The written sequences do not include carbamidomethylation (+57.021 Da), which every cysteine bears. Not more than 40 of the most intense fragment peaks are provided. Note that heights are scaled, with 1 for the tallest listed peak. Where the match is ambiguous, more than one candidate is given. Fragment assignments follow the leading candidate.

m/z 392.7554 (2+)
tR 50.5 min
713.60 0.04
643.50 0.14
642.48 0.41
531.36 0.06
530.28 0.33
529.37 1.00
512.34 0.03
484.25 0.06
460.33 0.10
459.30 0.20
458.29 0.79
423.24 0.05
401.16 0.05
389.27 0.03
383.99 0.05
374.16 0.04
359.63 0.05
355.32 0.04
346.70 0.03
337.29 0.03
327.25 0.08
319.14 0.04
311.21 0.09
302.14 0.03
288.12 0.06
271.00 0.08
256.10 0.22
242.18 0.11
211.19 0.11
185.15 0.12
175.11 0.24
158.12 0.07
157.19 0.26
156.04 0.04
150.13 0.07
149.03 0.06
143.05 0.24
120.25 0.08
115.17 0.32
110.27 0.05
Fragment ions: 115.17 [a2] | 143.05 [b2] | 157.19 [y1-H2O] | 175.11 [y1] | 256.10 [b3] | 288.12 [y2] | 327.25 [b4] | 401.16 [y3] | 458.29 [y4] | 459.30 [y4 isotope] | 512.34 [y5-NH3] | 529.37 [y5] | 530.28 [y5 isotope] | 642.48 [y6] | 643.50 [y6 isotope] | 713.60 [y7]
Proposed peptide: AALAGLLR
Probability: 99%
Calculated mass: 783.4967 Da; Intensity explained: 75%; Bonds covered: 7 of 7; Observed mass: 783.496 Da; Order taken from the database: none

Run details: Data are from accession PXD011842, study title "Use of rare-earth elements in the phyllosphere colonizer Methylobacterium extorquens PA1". Species: Methylorubrum extorquens PA1. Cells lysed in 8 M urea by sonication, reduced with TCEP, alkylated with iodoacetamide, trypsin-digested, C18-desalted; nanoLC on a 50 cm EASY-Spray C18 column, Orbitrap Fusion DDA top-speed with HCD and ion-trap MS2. Conditions of this sample: strain: PA1; material: bacterial cells; setting: in planta (Arabidopsis thaliana phyllosphere). Digestion of the proteins employed trypsin. Spectra were recorded on Orbitrap Fusion using HCD fragmentation. MS2 resolution: low (0.5 m/z tolerance).